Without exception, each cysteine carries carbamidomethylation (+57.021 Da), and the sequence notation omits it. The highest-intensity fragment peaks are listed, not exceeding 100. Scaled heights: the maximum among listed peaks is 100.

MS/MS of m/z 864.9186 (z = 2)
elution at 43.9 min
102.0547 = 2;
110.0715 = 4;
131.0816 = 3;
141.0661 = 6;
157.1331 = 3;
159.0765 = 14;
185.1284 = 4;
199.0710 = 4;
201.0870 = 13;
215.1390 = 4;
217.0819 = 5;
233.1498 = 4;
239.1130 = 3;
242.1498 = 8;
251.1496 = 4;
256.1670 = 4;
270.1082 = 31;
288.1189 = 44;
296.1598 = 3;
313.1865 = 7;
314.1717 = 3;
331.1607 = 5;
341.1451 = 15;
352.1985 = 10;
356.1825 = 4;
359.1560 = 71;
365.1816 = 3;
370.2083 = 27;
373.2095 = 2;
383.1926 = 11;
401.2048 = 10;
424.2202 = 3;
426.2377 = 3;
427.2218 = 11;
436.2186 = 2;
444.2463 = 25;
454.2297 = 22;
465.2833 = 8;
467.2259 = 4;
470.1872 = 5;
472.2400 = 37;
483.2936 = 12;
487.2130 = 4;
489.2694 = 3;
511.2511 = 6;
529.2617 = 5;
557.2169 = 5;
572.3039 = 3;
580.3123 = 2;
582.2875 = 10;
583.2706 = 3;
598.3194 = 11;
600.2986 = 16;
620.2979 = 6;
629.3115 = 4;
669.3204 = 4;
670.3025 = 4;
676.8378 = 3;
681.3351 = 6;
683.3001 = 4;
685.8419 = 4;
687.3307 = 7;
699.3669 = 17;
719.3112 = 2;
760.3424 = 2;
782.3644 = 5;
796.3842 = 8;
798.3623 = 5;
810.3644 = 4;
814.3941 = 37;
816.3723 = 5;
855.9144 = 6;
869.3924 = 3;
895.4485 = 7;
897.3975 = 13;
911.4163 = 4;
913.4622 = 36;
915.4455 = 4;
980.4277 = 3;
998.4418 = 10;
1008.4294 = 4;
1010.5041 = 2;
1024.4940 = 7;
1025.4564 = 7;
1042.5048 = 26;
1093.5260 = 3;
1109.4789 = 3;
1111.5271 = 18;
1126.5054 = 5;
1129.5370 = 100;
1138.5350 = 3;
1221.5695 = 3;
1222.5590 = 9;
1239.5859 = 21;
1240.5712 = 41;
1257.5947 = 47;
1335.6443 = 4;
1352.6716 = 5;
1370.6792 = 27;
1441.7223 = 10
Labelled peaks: y2 +TL at 233.1498 | y3 +H at 370.2083 | y4 +L at 483.2936 | y5 +D at 598.3194 | y6 +T at 699.3669 | y7 +D at 814.3941 | y8 +V at 913.4622 | y9 +E at 1042.5048 | y10 +S at 1129.5370 | y11 +Q at 1257.5947 | y12 +L at 1370.6792 | y12^2 at 685.8419 | y13 +A at 1441.7223 | b2 +AS at 159.0765 | b3 +E at 288.1189 | b4 +A at 359.1560 | b5 +L at 472.2400 | b6 +Q at 600.2986 | b7 +S at 687.3307 | b8 +E at 816.3723 | b9 +V at 915.4455 | y2-H2O at 215.1390 | y3-H2O at 352.1985 | y4-H2O at 465.2833 | y5-H2O at 580.3123 | y7-H2O at 796.3842 | y8-H2O at 895.4485 | y9-H2O at 1024.4940 | y10-H2O at 1111.5271 | y11-H2O at 1239.5859 | y11-NH3 at 1240.5712 | y11-H2O^2 at 620.2979 | y12-H2O at 1352.6716 | y12-H2O^2 at 676.8378 | b2-H2O at 141.0661 | b3-H2O at 270.1082 | b4-H2O at 341.1451 | b5-H2O at 454.2297 | b6-H2O at 582.2875 | b6-NH3 at 583.2706 | b7-H2O at 669.3204 | b7-NH3 at 670.3025 | b8-H2O at 798.3623 | a2 at 131.0816 | a4 at 331.1607 | a5 at 444.2463 | a6 at 572.3039 | parent-H2O^2 at 855.9144 | int(AL-CO) at 157.1331 | int(AL) at 185.1284 | int(SE-H2O) at 199.0710 | int(EA) at 201.0870 | int(SE) at 217.0819 | int(HT) at 239.1130 | int(LQ) at 242.1498 | int(LH) at 251.1496 | int(EAL-H2O) at 296.1598 | int(ALQ) at 313.1865 | int(EAL) at 314.1717 | int(SEAL) at 401.2048 | int(TDLH) at 467.2259 | imm E at 102.0547 | imm H at 110.0715
Possible identities:
* ASEALQSEVDTDLHTL - high
Modifications: none | Elemental formula: C72H117N19O30 | Theoretical neutral mass: 1727.8214 Da | Precursor error: +0.7 ppm | Measured neutral mass: 1727.823 Da

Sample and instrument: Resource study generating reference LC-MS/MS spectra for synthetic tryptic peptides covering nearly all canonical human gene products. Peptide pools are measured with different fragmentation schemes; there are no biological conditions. Experimental condition: run type: standard. Spectra were acquired by HCD fragmentation. Source: synthetic peptides.